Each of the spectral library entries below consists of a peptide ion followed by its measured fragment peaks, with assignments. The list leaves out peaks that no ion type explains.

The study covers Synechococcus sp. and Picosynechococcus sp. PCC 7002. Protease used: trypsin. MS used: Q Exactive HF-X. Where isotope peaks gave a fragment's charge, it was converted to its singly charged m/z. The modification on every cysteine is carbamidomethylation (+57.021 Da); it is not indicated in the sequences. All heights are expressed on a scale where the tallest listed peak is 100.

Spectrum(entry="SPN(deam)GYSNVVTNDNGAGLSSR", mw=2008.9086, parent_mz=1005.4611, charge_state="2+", peaks=[(300.121, 9, "b3"), (349.183, 19, "y3"), (357.140, 9, "b4"), (492.209, 12, "a5"), (502.194, 12, "b5-H2O"), (519.291, 16, "y5"), (520.204, 10, "b5"), (647.347, 12, "y7"), (761.384, 24, "y8"), (803.326, 13, "b8-NH3"), (820.338, 12, "b8"), (876.412, 10, "y9"), (919.403, 10, "b9"), (990.452, 17, "y10"), (1091.507, 88, "y11"), (1173.542, 7, "y12-NH3"), (1190.571, 100, "y12"), (1289.625, 15, "y13"), (1403.673, 15, "y14"), (1490.708, 51, "y15"), (1825.824, 12, "y18")])
ID confidence: 98%